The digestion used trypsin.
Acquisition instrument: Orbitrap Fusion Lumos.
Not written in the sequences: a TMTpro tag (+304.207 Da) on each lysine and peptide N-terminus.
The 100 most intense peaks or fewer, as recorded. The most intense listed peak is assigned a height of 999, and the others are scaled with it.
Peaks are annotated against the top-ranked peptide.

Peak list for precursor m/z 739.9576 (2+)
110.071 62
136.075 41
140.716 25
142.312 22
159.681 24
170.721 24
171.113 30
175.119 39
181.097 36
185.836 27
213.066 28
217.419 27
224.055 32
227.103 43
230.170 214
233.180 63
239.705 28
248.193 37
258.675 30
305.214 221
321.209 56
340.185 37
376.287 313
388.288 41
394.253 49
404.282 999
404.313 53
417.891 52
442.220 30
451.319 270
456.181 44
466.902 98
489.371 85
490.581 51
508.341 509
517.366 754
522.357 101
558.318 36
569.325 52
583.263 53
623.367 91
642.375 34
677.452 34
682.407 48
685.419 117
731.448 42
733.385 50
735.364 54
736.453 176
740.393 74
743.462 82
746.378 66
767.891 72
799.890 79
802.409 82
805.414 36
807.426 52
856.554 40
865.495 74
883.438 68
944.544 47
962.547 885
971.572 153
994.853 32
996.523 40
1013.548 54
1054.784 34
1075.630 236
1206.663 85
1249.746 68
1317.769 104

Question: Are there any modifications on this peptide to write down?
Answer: Yes, it bears deamidation on N6.

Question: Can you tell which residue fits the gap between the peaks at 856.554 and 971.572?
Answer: It works out to 115.018, which fits asparagine (N) with deamidation (residue mass 115.027).

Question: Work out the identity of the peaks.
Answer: {"451.319": "y1 +K", "508.341": "y2 +G", "623.367": "y3 +N[+0.9840]", "736.453": "y4 +L", "865.495": "y5 +E", "962.547": "y6 +P", "1075.630": "y7 +I", "404.282": "b1 +V", "517.366": "b2 +I", "743.462": "b4 +PE", "856.554": "b5 +L", "971.572": "b6 +N[+0.9840]", "944.544": "y6-18", "376.287": "a1", "489.371": "a2", "731.448": "precursor-17^2+", "227.103": "int. PE", "340.185": "int. IPE", "305.214": "whole tag"}

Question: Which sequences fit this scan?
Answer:
1. VIPELN[+0.9840]GK, probability 99%

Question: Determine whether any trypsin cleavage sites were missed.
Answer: There are none.

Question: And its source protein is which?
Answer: Glyceraldehyde-3-phosphate dehydrogenase (Gapdh, P16858), residues 218 to 225; it is shared, with other genes numbering 5.

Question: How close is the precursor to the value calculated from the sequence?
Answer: Calculation gives m/z 739.9573, hence an error of +0.4 ppm.

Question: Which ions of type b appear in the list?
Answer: b1, b2, b4, b5 and b6.